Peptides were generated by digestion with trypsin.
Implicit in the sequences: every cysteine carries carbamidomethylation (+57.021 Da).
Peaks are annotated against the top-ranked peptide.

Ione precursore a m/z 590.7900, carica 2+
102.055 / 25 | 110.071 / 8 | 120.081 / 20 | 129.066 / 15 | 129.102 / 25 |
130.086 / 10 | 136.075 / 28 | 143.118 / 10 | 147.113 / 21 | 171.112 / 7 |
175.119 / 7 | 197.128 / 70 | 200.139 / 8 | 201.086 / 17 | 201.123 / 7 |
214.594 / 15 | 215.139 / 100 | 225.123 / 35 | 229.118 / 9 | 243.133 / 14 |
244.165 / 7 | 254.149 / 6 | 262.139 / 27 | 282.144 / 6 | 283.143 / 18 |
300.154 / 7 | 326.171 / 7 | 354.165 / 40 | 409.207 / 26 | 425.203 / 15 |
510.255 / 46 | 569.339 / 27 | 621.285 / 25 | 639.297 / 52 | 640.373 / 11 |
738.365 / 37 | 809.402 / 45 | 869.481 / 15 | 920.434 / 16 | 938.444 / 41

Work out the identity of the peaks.
147.113 = y1 +K, 262.139 = y2 +D, 409.207 = y3 +F, 510.255 = y4 +T, 639.297 = y5 +E, 738.365 = y6 +V, 809.402 = y7 +A, 938.444 = y8 +E, 243.133 = b2 +EI, 129.102 = y1-H2O, 130.086 = y1-NH3, 621.285 = y5-H2O, 920.434 = y8-H2O, 225.123 = b2-H2O, 354.165 = b3-H2O, 425.203 = b4-H2O, 102.055 = a1, 215.139 = a2, 143.118 = internal AV-CO, 171.112 = internal AV, 201.086 = internal EA, 201.123 = internal VE-CO, 229.118 = internal VE, 282.144 = internal EAV-H2O, 300.154 = internal EAV, 120.081 = imm(F)

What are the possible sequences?
  EIEAVETFDK (prob. 99%)

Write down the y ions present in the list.
y1, y2, y3, y4, y5, y6, y7 and y8.

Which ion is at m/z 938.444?
m/z 938.444 corresponds to y8, i.e. the last 8 residues (EAVETFDK), charge 1+.